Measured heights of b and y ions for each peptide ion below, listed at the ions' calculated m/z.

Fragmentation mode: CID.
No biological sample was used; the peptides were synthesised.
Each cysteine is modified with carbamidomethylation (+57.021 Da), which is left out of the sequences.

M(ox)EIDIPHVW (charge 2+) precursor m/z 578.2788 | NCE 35
205.097   60 "y1"
277.085   320 "b2"
304.166   90 "y2"
326.184   70 "y5(2+)"
390.169   589 "b3"
426.700   290 "b7(2+)"
440.240   20 "y7(2+)"
441.224   80 "y3"
476.234   330 "b8(2+)"
505.196   370 "b4"
538.277   999 "y4"
618.280   310 "b5"
651.361   280 "y5"
715.333   20 "b6"
766.388   829 "y6"
852.392   120 "b7"
879.472   529 "y7"
951.460   130 "b8"
1008.515   40 "y8"

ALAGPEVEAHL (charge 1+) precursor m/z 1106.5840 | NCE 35
340.198   20 "y3"
469.241   50 "y4"
539.282   30 "b6"
568.309   90 "y5"
638.351   60 "b7"
697.352   20 "y6"
767.393   130 "b8"
794.404   130 "y7"
838.430   210 "b9"
851.426   340 "y8"
922.463   270 "y9"
975.489   999 "b10"
1035.547   20 "y10"

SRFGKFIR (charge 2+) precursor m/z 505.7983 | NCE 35
175.119   780 "y1"
224.619   27 "b4(2+)"
244.140   246 "b2"
288.203   137 "y2"
288.666   55 "b5(2+)"
310.698   27 "y5(2+)"
362.200   68 "b6(2+)"
384.232   192 "y6(2+)"
391.209   164 "b3"
418.742   192 "b7(2+)"
435.271   260 "y3"
448.230   246 "b4"
462.282   233 "y7(2+)"
563.366   123 "y4"
576.325   178 "b5"
620.388   342 "y5"
723.394   164 "b6"
767.456   999 "y6"
836.478   698 "b7"

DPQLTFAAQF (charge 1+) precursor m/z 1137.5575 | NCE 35
454.230   20 "b4"
555.277   60 "b5"
583.287   30 "y5"
684.335   260 "y6"
702.346   90 "b6"
773.383   519 "b7"
797.419   20 "y7"
844.420   999 "b8"
925.478   30 "y8"
972.479   949 "b9"
1022.531   30 "y9"

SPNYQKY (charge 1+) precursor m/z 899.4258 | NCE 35
299.135   60 "b3"
310.176   90 "y2"
438.235   90 "y3"
462.198   370 "b4"
590.257   999 "b5"
601.298   500 "y4"
715.341   430 "y5"
718.352   779 "b6"
812.394   60 "y6"

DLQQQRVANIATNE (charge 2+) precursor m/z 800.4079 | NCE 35
262.103   80 "y2"
357.177   10 "b3"
363.151   100 "y3"
434.188   330 "y4"
485.235   10 "b4"
527.275   10 "b9(2+)"
547.272   70 "y5"
583.817   60 "b10(2+)"
613.294   30 "b5"
619.336   80 "b11(2+)"
661.315   250 "y6"
669.860   130 "b12(2+)"
686.352   50 "y12(2+)"
726.881   160 "b13(2+)"
732.352   90 "y7"
742.894   60 "y13(2+)"
769.395   110 "b6"
831.421   40 "y8"
868.464   190 "b7"
939.501   310 "b8"
987.522   40 "y9"
1053.544   200 "b9"
1115.580   20 "y10"
1166.628   999 "b10"
1237.665   320 "b11"
1243.639   20 "y11"
1338.712   130 "b12"